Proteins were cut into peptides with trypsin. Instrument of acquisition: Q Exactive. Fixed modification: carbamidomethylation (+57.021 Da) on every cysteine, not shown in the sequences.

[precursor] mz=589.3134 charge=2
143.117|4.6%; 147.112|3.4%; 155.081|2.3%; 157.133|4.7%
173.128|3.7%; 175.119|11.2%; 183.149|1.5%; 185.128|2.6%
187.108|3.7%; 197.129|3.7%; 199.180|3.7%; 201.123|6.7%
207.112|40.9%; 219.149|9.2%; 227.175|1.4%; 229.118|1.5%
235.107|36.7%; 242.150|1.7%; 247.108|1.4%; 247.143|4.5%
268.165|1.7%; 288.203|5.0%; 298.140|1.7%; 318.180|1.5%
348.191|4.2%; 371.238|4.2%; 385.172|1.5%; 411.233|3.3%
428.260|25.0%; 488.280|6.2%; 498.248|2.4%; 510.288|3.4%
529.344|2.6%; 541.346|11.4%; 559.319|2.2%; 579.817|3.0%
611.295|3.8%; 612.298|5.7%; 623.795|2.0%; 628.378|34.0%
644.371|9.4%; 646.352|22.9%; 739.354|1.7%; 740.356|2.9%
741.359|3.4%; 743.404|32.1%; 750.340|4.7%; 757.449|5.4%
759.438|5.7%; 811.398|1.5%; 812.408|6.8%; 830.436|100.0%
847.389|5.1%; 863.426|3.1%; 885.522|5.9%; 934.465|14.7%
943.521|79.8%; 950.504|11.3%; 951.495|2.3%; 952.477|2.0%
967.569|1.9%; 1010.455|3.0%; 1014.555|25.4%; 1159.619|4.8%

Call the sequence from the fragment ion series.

The precursor ion at m/z 589.3134 carries charge 2+, so its neutral mass is 1176.612 Da.

Stepping through the y ions from the C-terminus, beginning from water plus a proton (19.018):
y1 175.119: +156.101 = R
y3 371.238: +196.119 = possibly P + V
y4 428.260: +57.022 = G
y5 541.346: +113.086 = L/I
y6 628.378: +87.032 = S
y7 743.404: +115.026 = perhaps D
y8 830.436: +87.032 = S
y9 943.521: +113.085 = L/I
y10 1014.555: +71.034 = A
Interval from the last y ion to the full peptide (MH+): 163.06 = Y

b series | from N-terminus | start H+ (1.007):
b2 235.107: +234.100 = possibly A + Y, or F + S, or H + P
b3 348.191: +113.084 = L/I

What the steps support is YALS<115.026>SLG<196.119>R; they leave the rest open. Mass does not tell L from I, so L stands for either.

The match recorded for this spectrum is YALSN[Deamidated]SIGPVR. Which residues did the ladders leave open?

N[Deamidated] accounts for the 115.026 gap (calc. 115.027).
PV accounts for the 196.119 gap (calc. 196.121).
The peptide's calculated mass is 1176.614 Da.

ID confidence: high, 99%
Assigned peaks: 830.44: y8, 943.52: y9, 207.11: a2, 235.11: b2, 628.38: y6, 743.40: y7, 1014.56: y10, 428.26: y4, 541.35: y5, 175.12: y1, 201.12: internal-LS, 157.13: internal-AL-CO, 371.24: y3, 348.19: b3, 173.13: internal-LS-CO, 197.13: internal-PV, 411.23: y4-NH3, 185.13: internal-AL, 155.08: internal-GP, 268.17: internal-IGP